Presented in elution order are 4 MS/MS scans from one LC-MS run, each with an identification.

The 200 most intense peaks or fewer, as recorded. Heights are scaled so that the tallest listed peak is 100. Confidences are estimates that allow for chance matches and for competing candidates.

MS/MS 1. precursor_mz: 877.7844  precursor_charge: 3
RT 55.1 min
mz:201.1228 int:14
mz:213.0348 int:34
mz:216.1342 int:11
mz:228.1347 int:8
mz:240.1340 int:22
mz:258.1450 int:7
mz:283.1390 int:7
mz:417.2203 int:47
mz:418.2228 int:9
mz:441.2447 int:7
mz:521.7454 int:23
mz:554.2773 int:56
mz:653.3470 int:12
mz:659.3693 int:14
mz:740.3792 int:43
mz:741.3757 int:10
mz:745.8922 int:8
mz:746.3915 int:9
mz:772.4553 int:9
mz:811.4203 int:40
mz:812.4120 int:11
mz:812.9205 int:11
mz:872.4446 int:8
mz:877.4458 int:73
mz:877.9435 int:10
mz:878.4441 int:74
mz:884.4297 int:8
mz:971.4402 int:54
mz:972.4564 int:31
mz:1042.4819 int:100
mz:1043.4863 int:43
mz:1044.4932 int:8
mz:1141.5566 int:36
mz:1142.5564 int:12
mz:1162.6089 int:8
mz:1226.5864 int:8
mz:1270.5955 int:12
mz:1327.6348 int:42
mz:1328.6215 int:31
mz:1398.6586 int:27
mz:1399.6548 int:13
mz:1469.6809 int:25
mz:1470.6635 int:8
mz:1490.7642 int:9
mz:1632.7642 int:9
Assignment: SKKDTVIGGLYAAGEVAC(+57.02)ASVHGANR [almost certain]
Share of listed intensity explained: 69%
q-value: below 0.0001
Precursor neutral mass: 2630.331 Da
Identified fragments:
- y4, 417.2203
- y5, 554.2773
- y6, 653.3470
- y7, 740.3792
- y8, 811.4203
- y9, 971.4402
- y10, 1042.4819
- y10^2, 521.7454
- y11, 1141.5566
- y12, 1270.5955
- y13, 1327.6348
- y14, 1398.6586
- y15, 1469.6809
- y16, 1632.7642
- b2, 216.1342
- b6, 659.3693
- b7, 772.4553
- b15, 1490.7642
- b15^2, 745.8922
- b4-18, 441.2447
- int(TV), 201.1228
- int(IGG), 228.1347
- int(ASV-18), 240.1340
- int(ASV), 258.1450
- y4 iso1, 418.2228
- y7 iso1, 741.3757
- b15^2 iso1, 746.3915
- y10 iso1, 1043.4863
- y10 iso2, 1044.4932
- y11 iso1, 1142.5564
- y14 iso1, 1399.6548

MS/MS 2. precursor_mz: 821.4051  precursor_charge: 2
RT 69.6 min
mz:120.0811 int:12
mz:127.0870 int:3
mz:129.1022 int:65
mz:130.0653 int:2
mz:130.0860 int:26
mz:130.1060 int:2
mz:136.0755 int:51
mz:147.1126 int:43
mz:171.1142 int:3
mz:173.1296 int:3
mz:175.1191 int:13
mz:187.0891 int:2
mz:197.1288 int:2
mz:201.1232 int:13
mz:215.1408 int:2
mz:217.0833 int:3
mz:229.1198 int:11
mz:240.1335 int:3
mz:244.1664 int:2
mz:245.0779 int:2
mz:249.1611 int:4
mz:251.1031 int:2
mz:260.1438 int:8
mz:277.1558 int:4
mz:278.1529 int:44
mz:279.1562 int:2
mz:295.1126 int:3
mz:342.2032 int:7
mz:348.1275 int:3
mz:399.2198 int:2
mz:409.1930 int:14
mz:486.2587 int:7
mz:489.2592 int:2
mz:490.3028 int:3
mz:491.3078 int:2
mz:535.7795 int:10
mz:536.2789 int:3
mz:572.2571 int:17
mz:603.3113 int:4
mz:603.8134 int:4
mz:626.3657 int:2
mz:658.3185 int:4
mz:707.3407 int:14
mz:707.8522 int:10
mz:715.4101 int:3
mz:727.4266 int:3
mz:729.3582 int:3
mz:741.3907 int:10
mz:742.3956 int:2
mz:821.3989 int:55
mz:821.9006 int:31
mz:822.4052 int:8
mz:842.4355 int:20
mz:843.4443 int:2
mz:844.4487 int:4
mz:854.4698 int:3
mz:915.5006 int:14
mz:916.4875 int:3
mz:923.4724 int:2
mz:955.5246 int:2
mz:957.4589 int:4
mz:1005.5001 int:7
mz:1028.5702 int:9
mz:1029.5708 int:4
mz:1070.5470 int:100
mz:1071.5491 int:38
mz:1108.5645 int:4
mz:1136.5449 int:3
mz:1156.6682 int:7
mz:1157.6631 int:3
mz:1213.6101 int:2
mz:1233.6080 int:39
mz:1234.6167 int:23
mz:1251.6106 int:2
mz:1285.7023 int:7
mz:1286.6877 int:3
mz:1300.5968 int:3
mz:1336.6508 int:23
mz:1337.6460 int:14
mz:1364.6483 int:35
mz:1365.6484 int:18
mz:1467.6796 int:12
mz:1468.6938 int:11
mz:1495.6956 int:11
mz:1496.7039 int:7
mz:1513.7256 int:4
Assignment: LDLAGRDLTDYMMK [almost certain]
Share of listed intensity explained: 77%
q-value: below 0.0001
Precursor neutral mass: 1640.796 Da
Identified fragments:
- y1, 147.1126
- y2, 278.1529
- y3, 409.1930
- y4, 572.2571
- y11, 1300.5968
- y12^2, 707.3407
- b2, 229.1198
- b3, 342.2032
- b6, 626.3657
- b7, 741.3907
- b8, 854.4698
- b9, 955.5246
- b10, 1070.5470
- b10^2, 535.7795
- b11, 1233.6080
- b12, 1364.6483
- b13, 1495.6956
- y1-18, 129.1022
- y1-17, 130.0860
- y2-18, 260.1438
- a2, 201.1232
- a12, 1336.6508
- prec^2, 821.3989
- int(LT-18), 197.1288
- int(LT), 215.1408
- int(TD), 217.0833
- int(YM), 295.1126
- immonium Y, 136.0755
- y1-18 iso1, 130.1060
- y2 iso1, 279.1562
- b10^2 iso1, 536.2789
- b7 iso1, 742.3956
- prec^2 iso1, 821.9006
- prec^2 iso2, 822.4052
- b10 iso1, 1071.5491
- b11 iso1, 1234.6167
- a12 iso1, 1337.6460
- b12 iso1, 1365.6484
- b13 iso1, 1496.7039

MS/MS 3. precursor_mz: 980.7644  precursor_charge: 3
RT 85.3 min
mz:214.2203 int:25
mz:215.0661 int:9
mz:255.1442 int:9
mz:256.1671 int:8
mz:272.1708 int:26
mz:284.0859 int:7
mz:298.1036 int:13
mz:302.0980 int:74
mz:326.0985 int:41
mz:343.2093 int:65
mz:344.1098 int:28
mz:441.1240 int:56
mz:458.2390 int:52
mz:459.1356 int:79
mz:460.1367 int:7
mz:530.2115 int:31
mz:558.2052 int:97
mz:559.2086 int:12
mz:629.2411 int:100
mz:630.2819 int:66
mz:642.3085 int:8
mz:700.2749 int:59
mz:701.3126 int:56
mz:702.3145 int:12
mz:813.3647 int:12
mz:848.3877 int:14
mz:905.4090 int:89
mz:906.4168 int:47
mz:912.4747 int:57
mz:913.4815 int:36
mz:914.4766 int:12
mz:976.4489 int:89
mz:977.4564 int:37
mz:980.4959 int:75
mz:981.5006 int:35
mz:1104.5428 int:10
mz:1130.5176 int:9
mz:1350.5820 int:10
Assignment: DDSDFPPIVLDNGSGM(+15.99)C(+57.02)KAGFAGDDAPR [highly likely]
Share of listed intensity explained: 44%
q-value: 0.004
Precursor neutral mass: 2939.271 Da
Identified fragments:
- y2, 272.1708
- y3, 343.2093
- y4, 458.2390
- y6, 630.2819
- y7, 701.3126
- y8, 848.3877
- y9, 905.4090
- y10, 976.4489
- y11, 1104.5428
- y2-17, 255.1442
- int(DDA), 302.0980
- y7 iso1, 702.3145
- y9 iso1, 906.4168
- y10 iso1, 977.4564

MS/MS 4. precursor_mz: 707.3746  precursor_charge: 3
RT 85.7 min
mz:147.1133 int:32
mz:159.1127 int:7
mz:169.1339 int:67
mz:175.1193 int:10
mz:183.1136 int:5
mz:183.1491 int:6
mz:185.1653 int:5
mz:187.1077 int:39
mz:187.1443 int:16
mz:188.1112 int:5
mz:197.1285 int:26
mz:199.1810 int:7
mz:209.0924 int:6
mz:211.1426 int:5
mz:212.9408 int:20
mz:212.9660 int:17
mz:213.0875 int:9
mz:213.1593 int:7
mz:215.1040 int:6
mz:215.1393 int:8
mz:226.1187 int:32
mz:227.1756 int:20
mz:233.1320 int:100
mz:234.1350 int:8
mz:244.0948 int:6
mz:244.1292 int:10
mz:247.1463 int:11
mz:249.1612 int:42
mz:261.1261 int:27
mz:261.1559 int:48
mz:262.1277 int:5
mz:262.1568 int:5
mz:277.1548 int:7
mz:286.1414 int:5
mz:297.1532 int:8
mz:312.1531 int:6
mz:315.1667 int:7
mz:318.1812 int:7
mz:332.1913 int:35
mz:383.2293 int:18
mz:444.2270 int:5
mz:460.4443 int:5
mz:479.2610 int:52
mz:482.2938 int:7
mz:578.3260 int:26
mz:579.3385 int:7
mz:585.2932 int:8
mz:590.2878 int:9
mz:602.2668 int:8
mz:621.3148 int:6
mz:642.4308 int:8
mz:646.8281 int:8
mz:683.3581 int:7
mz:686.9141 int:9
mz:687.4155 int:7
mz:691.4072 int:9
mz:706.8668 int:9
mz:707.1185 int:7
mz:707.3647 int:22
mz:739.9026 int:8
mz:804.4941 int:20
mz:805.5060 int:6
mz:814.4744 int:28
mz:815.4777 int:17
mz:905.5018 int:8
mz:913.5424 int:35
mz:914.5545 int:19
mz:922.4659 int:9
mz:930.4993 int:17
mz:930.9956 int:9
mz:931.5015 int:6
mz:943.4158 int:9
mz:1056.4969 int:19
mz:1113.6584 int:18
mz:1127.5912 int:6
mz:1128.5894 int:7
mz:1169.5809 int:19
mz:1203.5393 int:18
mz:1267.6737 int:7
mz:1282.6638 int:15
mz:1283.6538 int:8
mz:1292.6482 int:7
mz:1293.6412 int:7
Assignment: M(+15.99)LNEDELRDAILLVFANK [almost certain]
Share of listed intensity explained: 39%
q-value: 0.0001
Precursor neutral mass: 2119.102 Da
Identified fragments:
- y1, 147.1133
- y2, 261.1559
- y3, 332.1913
- y4, 479.2610
- y5, 578.3260
- y6, 691.4072
- y7, 804.4941
- y12^2, 686.9141
- b2, 261.1261
- b10, 1203.5393
- b10^2, 602.2668
- b16^2, 930.4993
- y2-17, 244.1292
- y3-17, 315.1667
- b2-64, 197.1285
- a2, 233.1320
- int(VFA), 318.1812
- a2 iso1, 234.1350
- b2 iso1, 262.1277
- y2 iso1, 262.1568
- y12^2 iso1, 687.4155
- b16^2 iso1, 930.9956
- b16^2 iso2, 931.5015
Probable second peptide in the scan: SVITVVGDLLLQR [z=2] - y1 175.1193, b2 187.1077, y5 642.4308, y7 814.4744, y8 913.5424, y10 1113.6584

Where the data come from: The sample was prepared from Dreissena polymorpha. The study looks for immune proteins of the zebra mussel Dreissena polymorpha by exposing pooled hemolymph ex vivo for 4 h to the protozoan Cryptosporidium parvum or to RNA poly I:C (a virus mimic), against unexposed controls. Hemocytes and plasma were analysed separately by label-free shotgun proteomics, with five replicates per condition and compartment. Digestion enzyme: trypsin. The spectra were recorded on Q Exactive HF.